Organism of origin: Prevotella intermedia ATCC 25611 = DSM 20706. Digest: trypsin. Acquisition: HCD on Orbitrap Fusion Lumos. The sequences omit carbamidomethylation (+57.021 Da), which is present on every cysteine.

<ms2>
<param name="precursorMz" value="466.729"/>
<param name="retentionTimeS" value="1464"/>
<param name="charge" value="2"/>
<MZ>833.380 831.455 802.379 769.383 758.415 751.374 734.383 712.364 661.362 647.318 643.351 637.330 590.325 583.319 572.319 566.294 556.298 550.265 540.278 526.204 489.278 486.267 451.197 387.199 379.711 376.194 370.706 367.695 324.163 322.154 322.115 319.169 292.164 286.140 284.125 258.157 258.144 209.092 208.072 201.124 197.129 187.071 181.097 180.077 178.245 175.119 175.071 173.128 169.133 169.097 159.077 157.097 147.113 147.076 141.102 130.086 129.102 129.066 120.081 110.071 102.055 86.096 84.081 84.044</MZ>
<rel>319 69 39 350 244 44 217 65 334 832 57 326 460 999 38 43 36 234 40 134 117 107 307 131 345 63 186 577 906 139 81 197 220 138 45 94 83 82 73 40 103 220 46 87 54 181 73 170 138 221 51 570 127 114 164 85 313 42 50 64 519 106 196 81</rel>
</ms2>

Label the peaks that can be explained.
175.12 y1 +R
322.15 y2 +M(+15.99)
451.20 y3 +E
550.27 y4 +V
647.32 y5 +P
324.16 y5++
833.38 y7 +GE
157.10 b2 +VG
286.14 b3 +E
258.16 y2-CH4SO
387.20 y3-CH4SO
486.27 y4-CH4SO
583.32 y5-CH4SO
292.16 y5-CH4SO++
712.36 y6-CH4SO
769.38 y7-CH4SO
129.10 a2
258.14 a3
284.13 int GEP
84.04 E-H2O immonium
102.06 E immonium

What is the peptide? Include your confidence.
VGEPVEM(+15.99)R [near certain, 99%]

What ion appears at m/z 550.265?
Peak m/z 550.265 -> y4: the last 4 residues (VEMR), charge 1+.